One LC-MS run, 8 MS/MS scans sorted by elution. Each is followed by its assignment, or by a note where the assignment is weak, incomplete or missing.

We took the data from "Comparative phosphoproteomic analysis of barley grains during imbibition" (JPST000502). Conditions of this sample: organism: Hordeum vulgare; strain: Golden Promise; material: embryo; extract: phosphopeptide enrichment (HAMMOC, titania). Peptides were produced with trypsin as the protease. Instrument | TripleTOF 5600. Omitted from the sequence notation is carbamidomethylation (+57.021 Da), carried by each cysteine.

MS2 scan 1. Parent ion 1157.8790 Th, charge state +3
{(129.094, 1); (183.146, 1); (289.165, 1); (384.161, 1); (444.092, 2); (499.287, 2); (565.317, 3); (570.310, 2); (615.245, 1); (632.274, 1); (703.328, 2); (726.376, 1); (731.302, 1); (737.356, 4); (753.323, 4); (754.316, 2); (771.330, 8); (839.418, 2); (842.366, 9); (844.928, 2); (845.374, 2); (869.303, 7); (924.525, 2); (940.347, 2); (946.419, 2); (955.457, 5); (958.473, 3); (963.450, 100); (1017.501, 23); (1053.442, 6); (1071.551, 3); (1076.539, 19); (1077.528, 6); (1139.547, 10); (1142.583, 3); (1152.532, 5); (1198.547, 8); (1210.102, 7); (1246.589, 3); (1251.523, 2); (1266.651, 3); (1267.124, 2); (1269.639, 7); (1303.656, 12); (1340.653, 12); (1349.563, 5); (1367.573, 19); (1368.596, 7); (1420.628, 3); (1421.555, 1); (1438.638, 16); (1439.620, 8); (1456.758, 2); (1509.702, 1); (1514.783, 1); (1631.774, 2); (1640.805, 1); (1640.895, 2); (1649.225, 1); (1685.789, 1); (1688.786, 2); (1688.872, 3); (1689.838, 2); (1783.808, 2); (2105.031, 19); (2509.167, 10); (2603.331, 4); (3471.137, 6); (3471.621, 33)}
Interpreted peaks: y2 (289.165); b3 (444.092); y4 (565.317); y6 (737.356); b7-H3PO4 (771.330); b8-H3PO4 (842.366); y15++ (844.928); b7 (869.303); b8 (940.347); y8-NH3 (946.419); b9-H3PO4 (955.457); y8 (963.450); y18++ (1017.501); b9 (1053.442); y9 (1076.539); y22++ (1210.102); y23++ (1266.651); b12-H3PO4 (1269.639); y11 (1303.656); b13-H3PO4 (1340.653); b12-H2O (1349.563); b12 (1367.573); b13-H2O (1420.628); b13 (1438.638); y28++ (1514.783); y14 (1631.774); b16-H3PO4 (1685.789); b16 (1783.808); y19 (2105.031); b23 (2509.167); y24 (2603.331); prec (3471.621)
Best candidate: S[Phospho]M[Oxidation]EPNTIAITNVAPTFGNDVNLLPEGDYINR [90%]
Precursor error: +2.5 ppm | Bonds covered: 14 of 30 | Precursor neutral mass: 3470.615 Da

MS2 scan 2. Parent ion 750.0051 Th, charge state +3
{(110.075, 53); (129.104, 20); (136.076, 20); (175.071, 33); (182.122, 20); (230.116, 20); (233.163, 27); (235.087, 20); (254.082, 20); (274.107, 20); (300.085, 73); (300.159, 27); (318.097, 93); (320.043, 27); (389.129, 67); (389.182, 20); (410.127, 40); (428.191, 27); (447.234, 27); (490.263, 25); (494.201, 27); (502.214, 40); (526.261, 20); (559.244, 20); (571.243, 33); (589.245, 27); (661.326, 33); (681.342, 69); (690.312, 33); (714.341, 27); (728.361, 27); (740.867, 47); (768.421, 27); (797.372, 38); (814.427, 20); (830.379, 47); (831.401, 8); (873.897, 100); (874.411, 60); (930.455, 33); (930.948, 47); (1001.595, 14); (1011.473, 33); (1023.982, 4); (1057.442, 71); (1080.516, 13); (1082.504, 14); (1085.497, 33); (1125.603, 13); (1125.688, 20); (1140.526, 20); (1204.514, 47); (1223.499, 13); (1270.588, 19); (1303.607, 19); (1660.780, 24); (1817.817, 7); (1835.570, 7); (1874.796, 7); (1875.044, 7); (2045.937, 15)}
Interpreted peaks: immonium Y (136.076); a2 (175.071); b3-H2O (300.085); b3 (318.097); b4 (389.129); y3 (447.234); b5 (502.214); b6-H2O (571.243); b6 (589.245); y5 (681.342); y15++ (830.379); y16++ (873.897); y9 (1057.442); y10-CH4SO (1140.526); y10 (1204.514); y19 (2045.937)
Best candidate: DSDALSGGELVFGGM[Oxidation]DPHHYK [99%]
Precursor error: +1.4 ppm | Bonds covered: 9 of 20 | Precursor neutral mass: 2246.993 Da

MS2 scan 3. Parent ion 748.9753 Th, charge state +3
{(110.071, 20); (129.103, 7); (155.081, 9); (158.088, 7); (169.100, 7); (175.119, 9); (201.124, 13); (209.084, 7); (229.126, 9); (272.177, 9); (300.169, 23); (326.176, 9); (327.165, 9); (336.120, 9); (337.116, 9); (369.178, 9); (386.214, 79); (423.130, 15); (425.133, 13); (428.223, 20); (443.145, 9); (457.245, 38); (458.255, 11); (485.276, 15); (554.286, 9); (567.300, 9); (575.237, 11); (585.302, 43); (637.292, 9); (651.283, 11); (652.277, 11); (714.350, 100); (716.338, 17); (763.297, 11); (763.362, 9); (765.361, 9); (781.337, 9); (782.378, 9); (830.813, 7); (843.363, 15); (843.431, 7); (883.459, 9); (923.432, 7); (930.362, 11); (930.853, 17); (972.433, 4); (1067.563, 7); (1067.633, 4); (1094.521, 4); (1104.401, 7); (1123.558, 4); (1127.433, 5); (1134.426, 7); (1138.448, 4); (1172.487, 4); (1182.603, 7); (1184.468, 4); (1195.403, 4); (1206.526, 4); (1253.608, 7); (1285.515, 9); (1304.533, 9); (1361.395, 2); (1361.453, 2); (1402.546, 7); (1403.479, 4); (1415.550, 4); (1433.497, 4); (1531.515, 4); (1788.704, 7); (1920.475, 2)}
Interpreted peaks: int(PG) (155.081); y1 (175.119); y5++ (229.126); a2 (272.177); b2 (300.169); int(YGD) (336.120); y4 (386.214); b3 (428.223); y5 (457.245); y6 (585.302); y7 (714.350); y9 (972.433); y12-H3PO4 (1285.515); b11-H3PO4 (1304.533); b11 (1402.546)
Best candidate: LWQYGDVES[Phospho]DEEEQAPGGR [95%]; or LWQY[Phospho]GDVESDEEEQAPGGR [5%]
Precursor error: +1.4 ppm | Bonds covered: 9 of 18 | Precursor neutral mass: 2243.904 Da

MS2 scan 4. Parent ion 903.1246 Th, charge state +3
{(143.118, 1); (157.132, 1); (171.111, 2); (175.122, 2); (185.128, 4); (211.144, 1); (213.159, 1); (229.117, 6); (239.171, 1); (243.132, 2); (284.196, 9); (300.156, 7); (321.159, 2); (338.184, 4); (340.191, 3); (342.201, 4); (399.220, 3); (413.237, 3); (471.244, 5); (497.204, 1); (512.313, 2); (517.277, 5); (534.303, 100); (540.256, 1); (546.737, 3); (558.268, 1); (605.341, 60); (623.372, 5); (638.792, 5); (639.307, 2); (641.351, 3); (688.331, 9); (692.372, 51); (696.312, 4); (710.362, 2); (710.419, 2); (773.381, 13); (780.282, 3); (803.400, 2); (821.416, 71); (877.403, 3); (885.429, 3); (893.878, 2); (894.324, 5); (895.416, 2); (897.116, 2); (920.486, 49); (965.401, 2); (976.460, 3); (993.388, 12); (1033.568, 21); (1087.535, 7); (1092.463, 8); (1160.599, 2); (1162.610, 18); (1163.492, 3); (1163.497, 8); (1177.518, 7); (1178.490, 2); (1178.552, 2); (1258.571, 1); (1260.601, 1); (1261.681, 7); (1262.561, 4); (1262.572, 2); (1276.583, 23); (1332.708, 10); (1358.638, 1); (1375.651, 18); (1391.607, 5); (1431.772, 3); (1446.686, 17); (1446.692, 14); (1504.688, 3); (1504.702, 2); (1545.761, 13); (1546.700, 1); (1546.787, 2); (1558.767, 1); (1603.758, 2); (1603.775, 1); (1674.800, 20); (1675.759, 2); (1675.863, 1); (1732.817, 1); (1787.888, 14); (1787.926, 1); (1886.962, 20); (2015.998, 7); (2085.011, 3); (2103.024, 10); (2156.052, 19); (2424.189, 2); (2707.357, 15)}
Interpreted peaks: int(VA-CO) (143.118); a2 (157.132); int(VA) (171.111); y1 (175.122); b2 (185.128); int(PL) (211.144); int(LV) (213.159); int(VE) (229.117); int(LE) (243.132); b3 (284.196); int(AVE) (300.156); y2-NH3 (321.159); y2 (338.184); int(VEL) (342.201); int(AVEL) (413.237); int(ELVE) (471.244); y4-NH3 (517.277); y4 (534.303); y5 (605.341); b6 (623.372); y6 (692.372); b7 (710.419); y7-H2O (803.400); y7 (821.416); b8 (877.403); prec-H2O+++ (897.116); y8 (920.486); y9 (1033.568); y10 (1162.610); b11 (1177.518); b12-H2O (1258.571); y11 (1261.681); b12 (1276.583); y12 (1332.708); b13-NH3 (1358.638); b13 (1375.651); y13 (1431.772); b14 (1446.686); b15 (1545.761); b16 (1674.800); b17 (1787.888); b18 (1886.962); b19 (2015.998); y19 (2085.011); b20 (2103.024); b21-H2O (2156.052); y22 (2424.189); prec (2707.357)
Best candidate: ALVPLESS[Phospho]ADNVVAVELVESAPVYR [75%]; or ALVPLES[Phospho]SADNVVAVELVESAPVYR [20%]
Precursor neutral mass: 2706.352 Da

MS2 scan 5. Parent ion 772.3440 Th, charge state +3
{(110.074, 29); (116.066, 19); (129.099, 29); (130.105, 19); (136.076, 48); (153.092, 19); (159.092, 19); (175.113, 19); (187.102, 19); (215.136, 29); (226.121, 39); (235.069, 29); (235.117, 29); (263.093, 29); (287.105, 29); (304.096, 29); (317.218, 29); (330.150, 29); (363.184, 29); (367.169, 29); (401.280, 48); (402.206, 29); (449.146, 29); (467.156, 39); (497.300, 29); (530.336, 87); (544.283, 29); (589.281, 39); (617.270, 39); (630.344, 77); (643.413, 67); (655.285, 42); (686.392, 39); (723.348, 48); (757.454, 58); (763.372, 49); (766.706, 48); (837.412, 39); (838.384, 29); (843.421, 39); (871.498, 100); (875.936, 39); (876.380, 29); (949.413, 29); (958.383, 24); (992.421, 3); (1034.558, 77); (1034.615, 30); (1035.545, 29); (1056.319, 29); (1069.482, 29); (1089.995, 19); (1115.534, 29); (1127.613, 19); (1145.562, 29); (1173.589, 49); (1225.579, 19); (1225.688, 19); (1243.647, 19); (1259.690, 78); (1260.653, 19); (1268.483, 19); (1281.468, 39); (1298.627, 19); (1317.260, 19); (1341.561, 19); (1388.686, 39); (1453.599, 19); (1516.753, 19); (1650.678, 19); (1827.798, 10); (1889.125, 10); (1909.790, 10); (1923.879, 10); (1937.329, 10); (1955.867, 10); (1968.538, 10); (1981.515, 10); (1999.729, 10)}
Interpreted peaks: immonium H (110.074); immonium Y (136.076); b3-H3PO4 (304.096); y3 (401.280); b4-H3PO4 (467.156); y4 (530.336); int(PQYNN) (617.270); y10++ (630.344); y5 (643.413); y6 (757.454); y7 (871.498); y14++ (875.936); b8-H3PO4 (958.383); y8 (1034.558); y10 (1259.690); b10 (1281.468); y12 (1516.753)
Best candidate: M[Oxidation]SS[Phospho]YPHQEPQYNNIELIR [60%]; or M[Oxidation]S[Phospho]SYPHQEPQYNNIELIR [35%]
Precursor neutral mass: 2314.010 Da

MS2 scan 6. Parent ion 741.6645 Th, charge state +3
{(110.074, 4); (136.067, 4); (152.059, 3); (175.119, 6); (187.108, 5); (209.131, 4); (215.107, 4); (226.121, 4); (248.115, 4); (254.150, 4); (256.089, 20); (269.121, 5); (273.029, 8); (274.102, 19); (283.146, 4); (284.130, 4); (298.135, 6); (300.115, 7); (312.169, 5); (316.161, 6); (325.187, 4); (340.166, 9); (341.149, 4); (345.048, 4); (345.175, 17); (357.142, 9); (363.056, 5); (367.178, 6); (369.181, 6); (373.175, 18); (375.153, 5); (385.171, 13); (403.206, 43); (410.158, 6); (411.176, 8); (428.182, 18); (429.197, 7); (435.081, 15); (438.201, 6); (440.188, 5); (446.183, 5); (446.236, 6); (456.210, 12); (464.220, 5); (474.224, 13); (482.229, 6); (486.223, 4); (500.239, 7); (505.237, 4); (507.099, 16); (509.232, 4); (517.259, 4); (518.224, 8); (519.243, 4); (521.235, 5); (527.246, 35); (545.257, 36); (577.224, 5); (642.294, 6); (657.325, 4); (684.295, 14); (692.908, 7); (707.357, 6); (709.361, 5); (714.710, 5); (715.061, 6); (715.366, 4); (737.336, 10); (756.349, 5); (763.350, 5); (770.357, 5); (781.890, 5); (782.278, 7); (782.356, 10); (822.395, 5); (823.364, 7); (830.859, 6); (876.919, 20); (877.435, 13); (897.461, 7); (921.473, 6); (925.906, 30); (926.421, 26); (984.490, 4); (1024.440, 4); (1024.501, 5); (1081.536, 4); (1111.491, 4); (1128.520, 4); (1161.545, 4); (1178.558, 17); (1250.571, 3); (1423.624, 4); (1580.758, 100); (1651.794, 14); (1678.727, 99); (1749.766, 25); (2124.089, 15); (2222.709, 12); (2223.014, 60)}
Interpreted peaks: y1 (175.119); b3-H2O (256.089); b3 (274.102); a4 (345.175); b4 (373.175); y5 (403.206); b5-H2O (456.210); y10-H3PO4++ (464.220); b5 (474.224); a6 (517.259); y6 (518.224); y12-H3PO4++ (521.235); b6-H2O (527.246); b6 (545.257); y8-H3PO4 (684.295); b9 (756.349); y8 (782.278); y19-H2O++ (830.859); y21-H3PO4++ (876.919); y21++ (925.906); y23-NH3++ (1024.440); y13-H3PO4 (1128.520); y19-H3PO4 (1580.758); y20-H3PO4 (1651.794); y19 (1678.727); y20 (1749.766)
Best candidate: ASDVTAPGGGALSGGSRPS[Phospho]DGGGGR [95%]
Precursor error: +0.2 ppm | Bonds covered: 9 of 24 | Precursor neutral mass: 2221.972 Da

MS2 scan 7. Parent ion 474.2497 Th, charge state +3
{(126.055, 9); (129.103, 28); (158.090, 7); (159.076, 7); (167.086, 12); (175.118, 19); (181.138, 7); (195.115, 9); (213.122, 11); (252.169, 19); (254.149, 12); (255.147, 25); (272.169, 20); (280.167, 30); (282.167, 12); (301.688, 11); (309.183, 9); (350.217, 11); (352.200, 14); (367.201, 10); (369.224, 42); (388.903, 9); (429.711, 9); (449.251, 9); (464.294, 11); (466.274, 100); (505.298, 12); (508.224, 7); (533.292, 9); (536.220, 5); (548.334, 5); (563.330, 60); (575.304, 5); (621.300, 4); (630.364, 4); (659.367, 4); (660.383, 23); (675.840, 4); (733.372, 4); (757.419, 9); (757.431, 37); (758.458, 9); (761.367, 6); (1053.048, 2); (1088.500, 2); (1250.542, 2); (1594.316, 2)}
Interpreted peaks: y1-NH3 (158.090); b2 (159.076); y1 (175.118); int(PP) (195.115); y2-NH3 (255.147); y2 (272.169); y5++ (282.167); y3-NH3 (352.200); y3 (369.224); b8++ (429.711); y4-NH3 (449.251); y4 (466.274); b5 (536.220); y10++ (548.334); y5 (563.330); y6 (660.383); y7 (757.431); b7 (761.367)
Best candidate: ASS[Phospho]PLKPPPPPPR [95%]
Precursor error: -0.2 ppm | Bonds covered: 10 of 12 | Precursor neutral mass: 1419.727 Da

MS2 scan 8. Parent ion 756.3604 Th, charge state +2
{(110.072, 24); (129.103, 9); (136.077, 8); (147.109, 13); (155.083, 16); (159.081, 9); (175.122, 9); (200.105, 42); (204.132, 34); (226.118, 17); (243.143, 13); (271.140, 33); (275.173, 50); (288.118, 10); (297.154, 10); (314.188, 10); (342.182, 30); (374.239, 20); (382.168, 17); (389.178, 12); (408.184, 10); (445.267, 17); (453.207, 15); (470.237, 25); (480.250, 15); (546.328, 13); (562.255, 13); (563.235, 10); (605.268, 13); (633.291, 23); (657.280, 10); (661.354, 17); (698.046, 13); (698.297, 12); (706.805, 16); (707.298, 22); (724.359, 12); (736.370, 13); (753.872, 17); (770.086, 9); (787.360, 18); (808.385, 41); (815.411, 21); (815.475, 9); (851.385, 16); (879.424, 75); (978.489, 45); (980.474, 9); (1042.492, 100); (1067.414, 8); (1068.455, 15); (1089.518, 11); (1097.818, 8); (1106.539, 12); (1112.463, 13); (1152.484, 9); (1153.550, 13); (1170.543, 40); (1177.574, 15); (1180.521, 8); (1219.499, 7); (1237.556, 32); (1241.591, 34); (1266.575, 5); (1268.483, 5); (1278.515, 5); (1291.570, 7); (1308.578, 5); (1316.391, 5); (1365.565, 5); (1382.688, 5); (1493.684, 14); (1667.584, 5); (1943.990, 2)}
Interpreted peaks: y1-H2O (129.103); immonium Y (136.077); b3 (200.105); y2 (204.132); b4 (271.140); y3 (275.173); int(DTA) (288.118); b5 (342.182); y4 (374.239); b6-NH3 (453.207); b6 (470.237); y6 (546.328); b7 (633.291); y7 (661.354); y8 (808.385); b9 (851.385); y9 (879.424); y10-CH4SO (978.489); y10 (1042.492); y11 (1170.543); b13 (1237.556); y12 (1241.591); b14-NH3 (1291.570); b14 (1308.578)
Best candidate: AGAAAQYAM[Oxidation]DTAVAGK [99%]
Precursor error: -1.6 ppm | Bonds covered: 11 of 15 | Precursor neutral mass: 1510.706 Da